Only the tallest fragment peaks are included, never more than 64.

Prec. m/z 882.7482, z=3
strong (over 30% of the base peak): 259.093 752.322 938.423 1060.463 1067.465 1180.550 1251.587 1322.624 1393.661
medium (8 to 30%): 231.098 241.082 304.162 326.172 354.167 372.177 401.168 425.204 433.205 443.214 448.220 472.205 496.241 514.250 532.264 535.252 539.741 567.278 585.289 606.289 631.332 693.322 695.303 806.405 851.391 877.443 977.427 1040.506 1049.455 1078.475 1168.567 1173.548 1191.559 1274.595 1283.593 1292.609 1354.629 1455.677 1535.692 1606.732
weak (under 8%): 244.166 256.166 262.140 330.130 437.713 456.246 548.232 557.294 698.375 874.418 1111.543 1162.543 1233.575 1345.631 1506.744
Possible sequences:
* GHSHIVQDCTLTADGAYALSASWDK (0.99)
Mods: none
Elemental formula: C114H172N32O39S
Calculated mass: 2645.2180 Da
Precursor error: +1.8 ppm
Intensity explained: 32%
Bonds covered: 18 of 24
Protein match: Small ribosomal subunit protein RACK1 (ASC1, P38011)
Taxon: Saccharomyces cerevisiae
Measured neutral mass: 2645.223 Da
Fragment annotation:
* 1060.46 = b10-H2O+
* 877.44 = y8+
* 1040.51 = y9+
* 1283.59 = y12+
* 693.32 = y6+
* 806.41 = y7+
* 1168.57 = y11+
* 1354.63 = y13+
* 977.43 = b9+
* 514.25 = b5-H2O+
* 1078.48 = b10+
* 535.25 = y4+
* 401.17 = b4-H2O+
* 1455.68 = y14+
* 1173.55 = b11-H2O+
* 1274.60 = b12-H2O+
* 1191.56 = b11+
* 631.33 = b6+
* 1292.61 = b12+
* 532.26 = b5+
* 606.29 = y5+
* 1535.69 = b15+
* 539.74 = b10++
* 1606.73 = b16+
* 448.22 = y3+
* 874.42 = b8+
* 1111.54 = y10+
* 437.71 = b8++
* 1345.63 = b13-H2O+
* 262.14 = y2+
* 456.25 = int. IVQD

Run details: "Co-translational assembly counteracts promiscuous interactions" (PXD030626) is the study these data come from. Sample: Saccharomyces cerevisiae. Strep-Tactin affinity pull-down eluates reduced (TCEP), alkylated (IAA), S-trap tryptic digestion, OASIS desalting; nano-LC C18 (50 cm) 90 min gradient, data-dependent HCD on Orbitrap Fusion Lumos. Experimental condition: material: affinity pull-down eluate. The protease here was trypsin. Analysis was carried out on Orbitrap Fusion Lumos. The software merged each recognised isotope cluster into one peak at charge 1.